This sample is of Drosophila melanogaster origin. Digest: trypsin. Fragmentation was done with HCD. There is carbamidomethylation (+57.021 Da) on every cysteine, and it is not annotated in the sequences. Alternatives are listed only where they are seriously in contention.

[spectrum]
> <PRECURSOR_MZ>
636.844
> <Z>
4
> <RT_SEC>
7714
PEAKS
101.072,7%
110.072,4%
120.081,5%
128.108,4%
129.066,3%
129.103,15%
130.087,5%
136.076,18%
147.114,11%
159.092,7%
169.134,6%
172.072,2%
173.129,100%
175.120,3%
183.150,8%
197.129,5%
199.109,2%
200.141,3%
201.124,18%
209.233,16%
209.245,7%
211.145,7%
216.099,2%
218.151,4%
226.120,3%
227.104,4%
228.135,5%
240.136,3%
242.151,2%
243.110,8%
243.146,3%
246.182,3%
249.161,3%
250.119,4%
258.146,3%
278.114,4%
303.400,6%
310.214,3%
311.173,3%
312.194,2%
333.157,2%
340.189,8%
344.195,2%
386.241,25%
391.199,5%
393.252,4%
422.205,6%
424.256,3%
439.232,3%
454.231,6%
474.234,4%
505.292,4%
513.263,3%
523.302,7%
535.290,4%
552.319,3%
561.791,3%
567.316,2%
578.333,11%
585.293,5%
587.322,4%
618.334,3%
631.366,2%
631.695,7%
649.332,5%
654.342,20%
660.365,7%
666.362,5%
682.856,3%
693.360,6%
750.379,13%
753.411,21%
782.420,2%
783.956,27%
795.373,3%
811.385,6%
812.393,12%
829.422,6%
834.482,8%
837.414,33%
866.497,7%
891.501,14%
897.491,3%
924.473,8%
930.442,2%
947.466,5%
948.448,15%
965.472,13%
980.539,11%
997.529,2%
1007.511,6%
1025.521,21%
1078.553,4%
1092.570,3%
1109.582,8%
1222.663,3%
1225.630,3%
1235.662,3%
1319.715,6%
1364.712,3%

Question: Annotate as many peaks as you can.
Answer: 147.114 is y1, 218.151 is y2, 386.241 is y4, 523.302 is y5, 654.342 is y6, 753.411 is y7, 866.497 is y8, 980.539 is y9, 1109.582 is y10, 1222.663 is y11, 1319.715 is y12, 660.365 is y12(2+), 587.322 is y16(3+), 201.124 is b2, 258.146 is b3, 1225.630 is b11, 129.103 is y1-H2O, 130.087 is y1-NH3, 200.141 is y2-H2O, 240.136 is b3-H2O, 173.129 is a2, 228.135 is internal LGG, 312.194 is internal ITP, 340.189 is internal PEI, 454.231 is internal PLEN, 567.316 is internal PLENL, 101.072 is Q immonium, 110.072 is H immonium, 159.092 is W immonium

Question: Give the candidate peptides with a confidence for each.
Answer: SLGGWQRPEITPLENLVMHPAAK
Confidence: 99%
Another precursor seems to contribute: AGNPVLNYLQSGDGQFVK (3+, m/z 636.33): 129.066 is b2, 243.110 is b3, 246.182 is y2, 393.252 is y3, 439.232 is b5, 552.319 is b6, 578.333 is y5, 666.362 is b7, 693.360 is y6, 750.379 is y7, 829.422 is b8, 837.414 is y8, 965.472 is y9, 1078.553 is y10